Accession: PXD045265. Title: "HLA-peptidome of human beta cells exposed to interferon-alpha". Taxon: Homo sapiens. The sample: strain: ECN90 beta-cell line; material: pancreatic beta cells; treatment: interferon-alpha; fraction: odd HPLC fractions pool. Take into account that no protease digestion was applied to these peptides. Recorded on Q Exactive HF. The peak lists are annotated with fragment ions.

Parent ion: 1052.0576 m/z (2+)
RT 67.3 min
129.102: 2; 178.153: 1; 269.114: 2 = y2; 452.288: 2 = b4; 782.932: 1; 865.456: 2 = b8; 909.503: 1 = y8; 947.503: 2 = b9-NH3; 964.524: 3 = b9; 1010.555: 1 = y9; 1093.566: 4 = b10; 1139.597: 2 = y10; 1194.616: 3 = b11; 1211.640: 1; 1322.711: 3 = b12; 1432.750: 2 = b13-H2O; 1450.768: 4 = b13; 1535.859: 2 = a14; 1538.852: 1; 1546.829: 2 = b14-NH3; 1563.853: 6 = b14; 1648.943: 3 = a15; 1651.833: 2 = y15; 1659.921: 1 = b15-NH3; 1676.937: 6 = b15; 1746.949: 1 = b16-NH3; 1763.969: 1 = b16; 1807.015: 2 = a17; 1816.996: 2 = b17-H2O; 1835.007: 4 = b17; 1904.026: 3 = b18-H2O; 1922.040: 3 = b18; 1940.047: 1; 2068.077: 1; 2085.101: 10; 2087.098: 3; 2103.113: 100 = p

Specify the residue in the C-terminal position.
Tyrosine [Y].

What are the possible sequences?
[Gln->pyro-Glu]-QVKLGNQNVETKQLLSASY, probability 0.99

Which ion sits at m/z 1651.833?
That's y15 at m/z 1651.833, in other words the last 15 residues (GNQNVETKQLLSASY), charge 1+.

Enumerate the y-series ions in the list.
y2, y8, y9, y10 and y15.

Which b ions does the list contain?
b4, b8, b9, b10, b11, b12, b13, b14, b15, b16, b17 and b18.

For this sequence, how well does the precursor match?
Theoretical m/z = 1052.0577, thus error = -0.1 ppm.